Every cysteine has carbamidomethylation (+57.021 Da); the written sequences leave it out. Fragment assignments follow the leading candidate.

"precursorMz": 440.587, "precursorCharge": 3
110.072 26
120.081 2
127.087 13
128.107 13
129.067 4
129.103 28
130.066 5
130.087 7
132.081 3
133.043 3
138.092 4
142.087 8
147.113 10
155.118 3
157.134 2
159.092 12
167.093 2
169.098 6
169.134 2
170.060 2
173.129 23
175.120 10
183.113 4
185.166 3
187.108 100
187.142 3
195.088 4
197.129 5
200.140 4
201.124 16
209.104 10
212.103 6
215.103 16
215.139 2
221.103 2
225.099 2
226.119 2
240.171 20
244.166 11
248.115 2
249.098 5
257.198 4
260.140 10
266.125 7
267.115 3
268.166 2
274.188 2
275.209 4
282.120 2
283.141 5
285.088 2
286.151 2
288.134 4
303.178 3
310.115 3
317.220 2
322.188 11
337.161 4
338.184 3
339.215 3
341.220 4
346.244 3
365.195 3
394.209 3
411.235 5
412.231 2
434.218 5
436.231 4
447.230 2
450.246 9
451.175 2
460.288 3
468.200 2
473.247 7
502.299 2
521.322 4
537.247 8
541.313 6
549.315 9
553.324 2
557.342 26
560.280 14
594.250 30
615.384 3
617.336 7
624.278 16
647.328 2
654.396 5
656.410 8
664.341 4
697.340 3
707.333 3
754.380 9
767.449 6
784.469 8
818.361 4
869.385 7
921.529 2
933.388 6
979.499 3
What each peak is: 147.113 -> y1, 275.209 -> y2, 346.244 -> y3, 460.288 -> y4, 557.342 -> y5, 656.410 -> y6, 784.469 -> y7, 921.529 -> y8, 553.324 -> y10 2+, 215.103 -> b2, 664.341 -> b6, 129.103 -> y1-H2O, 130.087 -> y1-NH3, 257.198 -> y2-H2O, 767.449 -> y7-NH3, 187.108 -> a2, 283.141 -> int. PNA, 322.188 -> int. LAH, 337.161 -> int. AHQ, 365.195 -> int. HQV, 411.235 -> int. PNAK, 436.231 -> int. AHQV, 450.246 -> int. LAHQ, 110.072 -> imm. H
Likeliest peptide: DVLAHQVPNAKK (0.99)
Formula: C58H98N18O17
Monoisotopic mass: 1318.7357 Da
Share of listed intensity explained: 41%
Taxon: Homo sapiens
Observed mass: 1318.739 Da
Stretches of unproven order: D1-V2, L3-A4
Apparently also in the isolation window: VTWDGHSGSM(ox)AR/3 at m/z 440.53, with 175.120 -> y1, 201.124 -> b2, 537.247 -> y5, 624.278 -> y6, 818.361 -> y8, 933.388 -> y9

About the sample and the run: The biological material was derived from Homo sapiens. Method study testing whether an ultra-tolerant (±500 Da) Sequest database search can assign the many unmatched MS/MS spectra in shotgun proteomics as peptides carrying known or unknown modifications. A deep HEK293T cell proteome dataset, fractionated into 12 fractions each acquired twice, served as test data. Recorded for this sample: strain: HEK293T; material: cells; method: Q Exactive, data-dependent MS/MS. Digestion of the proteins employed trypsin. Fragmentation technique: HCD.